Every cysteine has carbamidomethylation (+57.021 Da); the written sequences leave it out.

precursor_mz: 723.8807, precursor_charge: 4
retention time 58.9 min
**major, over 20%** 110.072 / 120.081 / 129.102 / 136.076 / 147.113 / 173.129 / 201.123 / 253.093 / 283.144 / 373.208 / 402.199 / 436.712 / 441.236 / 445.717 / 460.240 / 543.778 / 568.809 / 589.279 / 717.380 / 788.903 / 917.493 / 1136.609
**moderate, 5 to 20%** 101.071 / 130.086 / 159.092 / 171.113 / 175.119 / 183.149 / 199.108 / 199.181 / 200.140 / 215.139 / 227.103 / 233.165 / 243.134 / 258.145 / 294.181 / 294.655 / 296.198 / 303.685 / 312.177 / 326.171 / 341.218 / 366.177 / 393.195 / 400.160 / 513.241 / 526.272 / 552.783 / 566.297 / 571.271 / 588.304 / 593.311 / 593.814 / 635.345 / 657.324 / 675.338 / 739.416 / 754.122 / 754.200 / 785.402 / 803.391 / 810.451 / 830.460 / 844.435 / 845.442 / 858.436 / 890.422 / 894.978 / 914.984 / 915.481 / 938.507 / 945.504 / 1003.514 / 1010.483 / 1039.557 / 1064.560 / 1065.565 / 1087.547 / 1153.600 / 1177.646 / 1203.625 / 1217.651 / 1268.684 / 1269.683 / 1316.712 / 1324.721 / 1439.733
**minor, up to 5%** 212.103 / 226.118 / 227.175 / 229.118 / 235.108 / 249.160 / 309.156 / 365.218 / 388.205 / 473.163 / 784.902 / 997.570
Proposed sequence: RFHFSQSLTVIHDFLFSLKESPEK
Probability: 0.99
Elemental formula: C135H202N34O37 | Calculated mass: 2891.4970 Da | Mass error: -1.1 ppm | Explained intensity: 67% | Bonds covered: 20 of 23 | Order not shown by the fragments: R1-H3, P22-E23
Fragment assignments:
147.113 y1
373.208 y3
460.240 y4
589.279 y5
717.380 y6
830.460 y7
917.493 y8
1064.560 y9
1177.646 y10
1324.721 y11
1439.733 y12
788.903 y13^2
526.272 y13^3
845.442 y14^2
894.978 y15^2
945.504 y16^2
441.236 b3
588.304 b4
294.655 b4^2
675.338 b5
803.391 b6
402.199 b6^2
890.422 b7
445.717 b7^2
1003.514 b8
552.783 b9^2
1203.625 b10
1316.712 b11
784.902 b13^2
858.436 b14^2
914.984 b15^2
129.102 y1-H2O
130.086 y1-NH3
258.145 y2-H2O
657.324 b5-H2O
393.195 b6-H2O^2
436.712 b7-H2O^2
543.778 b9-H2O^2
593.311 b10-H2O^2
173.129 int SL-CO
199.108 int PE-CO
201.123 int SL
215.139 int LT
227.103 int PE
235.108 int FS
253.093 int HD
366.177 int IHD
400.160 int HDF
513.241 int IHDF
101.071 imm Q
110.072 imm H
120.081 imm F
593.814 b10-H2O^2+i
1065.565 y9+i

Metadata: Sample details: material: SDS-PAGE gel band of immunoprecipitate; treatment: immunoprecipitation with monoclonal antibody; extract: antibody pull-down, in-gel digest. Digestion: trypsin. Fragmentation type: HCD.